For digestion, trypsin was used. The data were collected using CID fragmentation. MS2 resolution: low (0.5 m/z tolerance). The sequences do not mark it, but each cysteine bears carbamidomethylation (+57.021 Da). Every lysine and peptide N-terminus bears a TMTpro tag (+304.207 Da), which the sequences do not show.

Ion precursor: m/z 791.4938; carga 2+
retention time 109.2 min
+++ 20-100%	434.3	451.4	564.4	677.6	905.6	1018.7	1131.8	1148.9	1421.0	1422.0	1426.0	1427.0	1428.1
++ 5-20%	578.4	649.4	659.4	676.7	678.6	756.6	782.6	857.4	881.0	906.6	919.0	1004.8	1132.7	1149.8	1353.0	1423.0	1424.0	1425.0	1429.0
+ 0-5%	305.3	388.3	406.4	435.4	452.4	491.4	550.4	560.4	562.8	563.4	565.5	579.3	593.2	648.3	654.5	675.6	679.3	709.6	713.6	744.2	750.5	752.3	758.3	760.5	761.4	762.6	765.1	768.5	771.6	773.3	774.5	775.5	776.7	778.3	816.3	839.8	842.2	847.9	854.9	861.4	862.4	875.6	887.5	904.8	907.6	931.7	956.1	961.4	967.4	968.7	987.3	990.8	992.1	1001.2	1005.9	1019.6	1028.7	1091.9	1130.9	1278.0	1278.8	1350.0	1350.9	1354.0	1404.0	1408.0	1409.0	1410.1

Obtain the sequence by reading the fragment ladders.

Precursor: m/z 791.4938; charge: 2+; neutral mass: 1580.973 Da.

Starting from water plus a proton (19.018), the y series reads from the C-terminus:
y1 451.4: +432.4 = K(+304.21)
y2 564.4: +113.0 = L/I
y3 677.6: +113.2 = L/I
y ion 1004.8: +327.2 = a gap that this step does not resolve
y ion 1091.9: +87.1 = S
y ion 1148.9: +57.0 = G
From the last y ion up to MH+: 433.1 = E with the terminal +304.21

b series, N-terminal residue first, counted from a proton (1.007):
b1 434.3: +433.3 = E with the terminal +304.21
b2 491.4: +57.1 = G
b3 578.4: +87.0 = S
b ion 1018.7: +440.3 = a gap that this step does not resolve
b ion 1131.8: +113.1 = L/I
From: last b ion; to: whole peptide (MH+ - H2O); difference: 432.2 = K(+304.21)

That gives EGS[327.2]LLK; these steps do not settle the rest. Read L as L or I.

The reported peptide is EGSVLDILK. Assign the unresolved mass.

The gap of 327.2 is VLD, calculated 327.179.
The peptide's calculated mass is 1580.963 Da.

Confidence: 99%
Fragment annotation: 451.4: y1, 564.4: y2, 677.6: y3, 1004.8: y6, 1091.9: y7, 1148.9: y8, 434.3: b1, 491.4: b2, 578.4: b3, 1018.7: b7, 1131.8: b8, 1130.9: y8-H2O, 560.4: b3-H2O, 659.4: b4-H2O, 406.4: a1, 550.4: a3, 649.4: a4, 762.6: a5, 905.6: y5 or b6, 782.6: precursor-H2O 2+, 435.4: b1 M+1, 452.4: y1 M+1, 565.5: y2 M+1, 579.3: b3 M+1, 678.6: y3 M+1, 1005.9: y6 M+1, 1019.6: b7 M+1, 1132.7: b8 M+1, 1149.8: y8 M+1